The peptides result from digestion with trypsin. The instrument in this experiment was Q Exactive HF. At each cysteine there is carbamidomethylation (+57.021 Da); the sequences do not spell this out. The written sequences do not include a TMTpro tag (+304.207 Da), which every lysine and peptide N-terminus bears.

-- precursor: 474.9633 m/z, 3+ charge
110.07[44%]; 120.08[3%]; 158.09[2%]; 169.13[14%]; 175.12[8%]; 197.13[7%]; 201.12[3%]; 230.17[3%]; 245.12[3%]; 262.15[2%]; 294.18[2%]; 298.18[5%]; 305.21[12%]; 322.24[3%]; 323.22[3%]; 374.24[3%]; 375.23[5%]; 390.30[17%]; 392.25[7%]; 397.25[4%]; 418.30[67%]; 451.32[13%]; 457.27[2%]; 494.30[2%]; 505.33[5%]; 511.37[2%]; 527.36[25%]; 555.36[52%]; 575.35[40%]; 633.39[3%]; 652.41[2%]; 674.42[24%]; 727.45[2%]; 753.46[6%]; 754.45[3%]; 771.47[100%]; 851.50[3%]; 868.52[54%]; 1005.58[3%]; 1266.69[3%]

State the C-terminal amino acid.
Arginine (R).

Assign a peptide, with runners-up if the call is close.
* LHPPVTVISR (99%)

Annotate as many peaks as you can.
771.47 -> y7; 418.30 -> b1; 868.52 -> y8; 555.36 -> b2; 110.07 -> Imm-H; 575.35 -> y5; 527.36 -> a2; 674.42 -> y6; 390.30 -> a1; 169.13 -> PV-CO internal; 305.21 -> tag ion; 175.12 -> y1; 197.13 -> PV internal; 753.46 -> y7-H2O; 298.18 -> PVT internal; 375.23 -> y3; 397.25 -> PVTV internal; 754.45 -> y7-NH3; 1005.58 -> y9; 201.12 -> VT internal; 851.50 -> y8-NH3; 245.12 -> y2-NH3; 457.27 -> y4-NH3; 652.41 -> b3; 262.15 -> y2; 494.30 -> PPVTV internal; 158.09 -> y1-NH3; 294.18 -> PPV internal

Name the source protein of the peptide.
Cytochrome P450 4F1 (Cyp4f1, P33274), residues 391 to 400 (shared; other genes: 2).